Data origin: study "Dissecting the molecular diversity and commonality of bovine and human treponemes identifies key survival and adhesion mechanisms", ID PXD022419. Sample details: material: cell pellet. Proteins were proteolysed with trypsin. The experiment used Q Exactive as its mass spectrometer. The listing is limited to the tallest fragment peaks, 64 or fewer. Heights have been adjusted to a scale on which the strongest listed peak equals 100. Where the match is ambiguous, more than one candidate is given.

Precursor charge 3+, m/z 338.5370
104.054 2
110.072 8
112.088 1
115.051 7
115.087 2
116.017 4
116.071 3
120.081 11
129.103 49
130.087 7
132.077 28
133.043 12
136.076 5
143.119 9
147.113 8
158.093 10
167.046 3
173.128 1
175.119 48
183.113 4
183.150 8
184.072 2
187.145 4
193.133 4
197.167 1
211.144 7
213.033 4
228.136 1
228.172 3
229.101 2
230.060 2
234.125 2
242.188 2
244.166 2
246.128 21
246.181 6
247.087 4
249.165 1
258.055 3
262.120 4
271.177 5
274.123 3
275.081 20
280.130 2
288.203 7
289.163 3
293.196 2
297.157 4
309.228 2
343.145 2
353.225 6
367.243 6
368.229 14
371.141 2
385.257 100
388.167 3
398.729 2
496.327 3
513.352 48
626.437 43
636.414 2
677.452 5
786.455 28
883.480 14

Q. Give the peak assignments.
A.
- 175.119: y1
- 288.203: y2
- 385.257: y3
- 193.133: y3 2+
- 513.352: y4
- 626.437: y5
- 228.136: b2
- 388.167: b3
- 158.093: y1-NH3
- 271.177: y2-NH3
- 367.243: y3-H2O
- 368.229: y3-NH3
- 496.327: y4-NH3
- 883.480: y7-NH3
- 371.141: b3-NH3
- 183.150: int PL-CO
- 211.144: int PL
- 242.188: int LK
- 246.128: int C[+57.0215]L-CO
- 247.087: int NC[+57.0215]-CO
- 274.123: int C[+57.0215]L
- 275.081: int NC[+57.0215]
- 112.088: R-NH3 immonium
- 133.043: C(cam) immonium

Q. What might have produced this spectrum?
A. INC[+57.0215]LKPLR
Estimated probability: 0.99